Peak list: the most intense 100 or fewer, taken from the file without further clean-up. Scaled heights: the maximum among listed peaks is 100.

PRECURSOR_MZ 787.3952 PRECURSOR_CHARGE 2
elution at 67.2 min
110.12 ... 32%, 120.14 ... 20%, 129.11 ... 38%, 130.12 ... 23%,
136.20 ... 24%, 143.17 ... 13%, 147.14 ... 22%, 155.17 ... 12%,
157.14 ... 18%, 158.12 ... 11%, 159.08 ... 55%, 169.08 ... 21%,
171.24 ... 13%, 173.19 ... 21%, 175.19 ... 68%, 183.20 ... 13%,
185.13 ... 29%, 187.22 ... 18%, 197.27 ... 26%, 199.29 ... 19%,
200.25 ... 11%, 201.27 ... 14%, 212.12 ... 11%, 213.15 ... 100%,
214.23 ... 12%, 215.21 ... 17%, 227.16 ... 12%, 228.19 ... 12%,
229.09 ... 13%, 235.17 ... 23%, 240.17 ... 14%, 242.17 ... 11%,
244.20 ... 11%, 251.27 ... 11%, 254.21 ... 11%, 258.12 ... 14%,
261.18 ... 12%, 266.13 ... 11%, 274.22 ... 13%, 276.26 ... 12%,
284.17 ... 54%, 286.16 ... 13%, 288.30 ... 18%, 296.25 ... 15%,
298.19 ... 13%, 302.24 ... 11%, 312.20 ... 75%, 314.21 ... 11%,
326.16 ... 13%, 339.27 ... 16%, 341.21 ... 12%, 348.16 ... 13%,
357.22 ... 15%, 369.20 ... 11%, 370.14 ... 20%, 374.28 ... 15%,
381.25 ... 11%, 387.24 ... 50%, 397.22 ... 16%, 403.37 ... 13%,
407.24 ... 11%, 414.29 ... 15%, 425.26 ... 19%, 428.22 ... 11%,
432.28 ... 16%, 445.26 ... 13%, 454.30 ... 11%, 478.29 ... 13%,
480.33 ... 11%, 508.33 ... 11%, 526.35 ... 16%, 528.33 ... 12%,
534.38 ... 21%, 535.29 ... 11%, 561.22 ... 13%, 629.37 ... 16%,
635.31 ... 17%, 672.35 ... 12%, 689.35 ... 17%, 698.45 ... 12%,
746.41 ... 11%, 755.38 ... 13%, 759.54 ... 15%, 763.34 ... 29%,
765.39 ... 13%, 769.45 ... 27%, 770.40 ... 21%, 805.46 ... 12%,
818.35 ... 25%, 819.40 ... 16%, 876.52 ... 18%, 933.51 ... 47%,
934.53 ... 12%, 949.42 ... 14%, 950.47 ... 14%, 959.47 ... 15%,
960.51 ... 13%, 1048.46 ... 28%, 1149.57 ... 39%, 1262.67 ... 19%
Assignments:
y1 +R: 175.19
y3 +PD: 387.24
y4 +F: 534.38
y5 +T: 635.31
y6 +Q: 763.34
y7 +I: 876.52
y8 +G: 933.51
y9 +D: 1048.46
y10 +T: 1149.57
y11 +L: 1262.67
b2 +(+26)-EG: 213.15
b3 +V: 312.20
b4 +L: 425.26
b5 +T: 526.35
b7 +DG: 698.45
y1-H2O: 157.14
y3-H2O: 369.20
y6-NH3: 746.41
b4-H2O: 407.24
b5-H2O: 508.33
a2: 185.13
a3: 284.17
immonium F: 120.14
y8 iso1: 934.53
First choice: (+26)-EGVLTDGIQTFPDR (85%) / other (15%)
PTMs: an acetaldehyde adduct on the N-terminus
Theoretical neutral mass: 1572.7784 Da
Mass error: -1.6 ppm
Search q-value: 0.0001

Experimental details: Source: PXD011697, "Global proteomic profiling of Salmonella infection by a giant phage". Experimental condition: organism: Salmonella enterica serovar Typhimurium; material: cells; medium: M9CA medium with glucose. Protease for the digest: trypsin. The peptides were measured on Orbitrap Fusion Lumos. Fragments were measured at unit resolution, so match them within 0.5 m/z.